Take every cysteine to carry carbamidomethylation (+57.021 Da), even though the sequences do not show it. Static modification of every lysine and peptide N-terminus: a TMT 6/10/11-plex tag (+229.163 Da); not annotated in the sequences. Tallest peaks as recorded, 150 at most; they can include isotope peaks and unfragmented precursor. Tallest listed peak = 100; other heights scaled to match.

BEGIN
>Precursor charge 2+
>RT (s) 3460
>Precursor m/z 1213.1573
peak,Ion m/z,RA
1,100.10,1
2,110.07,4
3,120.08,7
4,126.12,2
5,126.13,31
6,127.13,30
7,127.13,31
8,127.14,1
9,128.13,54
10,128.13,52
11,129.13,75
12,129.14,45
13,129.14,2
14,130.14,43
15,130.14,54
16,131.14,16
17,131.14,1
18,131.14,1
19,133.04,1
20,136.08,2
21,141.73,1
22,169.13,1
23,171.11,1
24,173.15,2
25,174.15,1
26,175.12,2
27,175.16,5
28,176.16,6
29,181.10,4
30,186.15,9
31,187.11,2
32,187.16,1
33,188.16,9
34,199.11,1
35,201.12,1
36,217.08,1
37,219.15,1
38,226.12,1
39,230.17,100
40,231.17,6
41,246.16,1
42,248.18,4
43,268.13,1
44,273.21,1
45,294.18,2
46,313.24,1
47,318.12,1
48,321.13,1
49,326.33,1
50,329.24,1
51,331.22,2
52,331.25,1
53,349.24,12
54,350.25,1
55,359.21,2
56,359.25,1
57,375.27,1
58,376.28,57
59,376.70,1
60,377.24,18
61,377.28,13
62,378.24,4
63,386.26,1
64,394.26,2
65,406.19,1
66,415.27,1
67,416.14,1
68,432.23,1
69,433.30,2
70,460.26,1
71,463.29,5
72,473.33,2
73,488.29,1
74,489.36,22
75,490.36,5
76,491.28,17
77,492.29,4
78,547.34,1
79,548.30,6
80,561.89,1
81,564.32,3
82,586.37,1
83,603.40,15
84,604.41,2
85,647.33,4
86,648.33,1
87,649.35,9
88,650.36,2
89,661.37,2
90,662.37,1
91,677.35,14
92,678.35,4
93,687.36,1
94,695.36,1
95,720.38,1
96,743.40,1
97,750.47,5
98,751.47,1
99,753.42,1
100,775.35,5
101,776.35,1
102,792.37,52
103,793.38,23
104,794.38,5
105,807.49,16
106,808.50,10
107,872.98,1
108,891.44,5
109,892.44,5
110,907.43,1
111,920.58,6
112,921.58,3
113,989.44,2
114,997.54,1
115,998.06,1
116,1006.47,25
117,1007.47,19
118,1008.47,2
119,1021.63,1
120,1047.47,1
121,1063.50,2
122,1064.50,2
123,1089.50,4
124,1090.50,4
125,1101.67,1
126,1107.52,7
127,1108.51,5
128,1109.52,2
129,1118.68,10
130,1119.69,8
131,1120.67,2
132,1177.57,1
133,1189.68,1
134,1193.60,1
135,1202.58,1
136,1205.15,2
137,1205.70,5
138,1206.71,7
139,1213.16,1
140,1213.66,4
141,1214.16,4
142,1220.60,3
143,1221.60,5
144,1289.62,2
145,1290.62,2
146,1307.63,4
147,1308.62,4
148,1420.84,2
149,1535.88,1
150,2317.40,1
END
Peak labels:
- 376.28: y1
- 489.36: y2
- 603.40: y3
- 750.47: y4
- 807.49: y5
- 920.58: y6
- 1021.63: y7
- 1118.68: y8
- 377.24: b1
- 491.28: b2
- 548.30: b3
- 677.35: b4
- 792.37: b5
- 891.44: b6
- 1006.47: b7
- 1107.52: b8
- 1220.60: b9
- 1307.63: b10
- 359.25: y1-17
- 586.37: y3-17
- 775.35: b5-17
- 989.44: b7-17
- 1089.50: b8-18
- 1202.58: b9-18
- 1289.62: b10-18
- 349.24: a1
- 463.29: a2
- 649.35: a4
- 1213.16: precursor^2+
- 171.11: int. LG
- 181.10: int. PT-18
- 199.11: int. PT
- 201.12: int. IS
- 217.08: int. DT
- 416.14: int. NGED
- 432.23: int. LGFN
- 120.08: imm F
- 230.17: whole tag
- 126.12: reporter ion
- 126.13: reporter ion
- 127.13: reporter ion
- 127.13: reporter ion
- 127.14: reporter ion
- 128.13: reporter ion
- 128.13: reporter ion
- 129.13: reporter ion
- 129.14: reporter ion
- 129.14: reporter ion
- 130.14: reporter ion
- 130.14: reporter ion
- 131.14: reporter ion
- 131.14: reporter ion
- 131.14: reporter ion
- 231.17: whole tag 13C
- 350.25: a1 13C
- 377.28: y1 13C
- 378.24: b1 13C
- 490.36: y2 13C
- 492.29: b2 13C
- 604.41: y3 13C
- 650.36: a4 13C
- 678.35: b4 13C
- 751.47: y4 13C
- 776.35: b5-17 13C
- 793.38: b5 13C
- 794.38: b5 13C2
- 808.50: y5 13C
- 892.44: b6 13C
- 921.58: y6 13C
- 1007.47: b7 13C
- 1008.47: b7 13C2
- 1090.50: b8-18 13C
- 1119.69: y8 13C
- 1290.62: b10-18 13C
- 1308.62: b10 13C
Sequence: FNGEDVDTISPTLGFNIK (confidence 99%)
Theoretical neutral mass: 2424.2942 Da
Source protein: ADP-ribosylation factor-like protein 2 (Arl2, Q9D0J4)
Location: 36-53
Order not shown by the fragments: none

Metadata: The sample comes from Mus musculus. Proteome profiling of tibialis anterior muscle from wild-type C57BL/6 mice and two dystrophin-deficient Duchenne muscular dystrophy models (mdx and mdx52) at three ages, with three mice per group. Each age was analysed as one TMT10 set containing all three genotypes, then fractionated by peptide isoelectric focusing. Experimental condition: strain: C57BL/6 background; material: tibialis anterior muscle; health: mixed: healthy and Duchenne muscular dystrophy models; multiplexed genotypes: wild type, mdx, mdx52 (3 mice each); fraction: IEF fraction 21. Enzymatic digestion was performed using trypsin. Instrument: Q Exactive; fragmentation: HCD.